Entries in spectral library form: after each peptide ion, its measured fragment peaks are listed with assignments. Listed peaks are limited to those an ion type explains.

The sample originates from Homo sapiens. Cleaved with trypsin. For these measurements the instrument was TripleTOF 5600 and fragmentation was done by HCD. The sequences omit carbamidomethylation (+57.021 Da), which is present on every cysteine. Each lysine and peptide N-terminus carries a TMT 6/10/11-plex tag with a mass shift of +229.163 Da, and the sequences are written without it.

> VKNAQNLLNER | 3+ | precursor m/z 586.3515
1. mass=158.0924;height=61 y1-NH3
2. mass=175.1189;height=262 y1
3. mass=230.1705;height=999 tag ion
4. mass=301.2447;height=193 a1
5. mass=329.2398;height=210 b1
6. mass=400.7744;height=78 b3++
7. mass=436.2951;height=53 b4++
8. mass=500.3239;height=145 b5++
9. mass=531.2961;height=47 y4
10. mass=543.3486;height=51 int(KNA)
11. mass=557.3455;height=309 b6++
12. mass=613.8901;height=72 b7++
13. mass=714.9135;height=54 y10++
14. mass=758.4237;height=50 y6
Confidence: 99%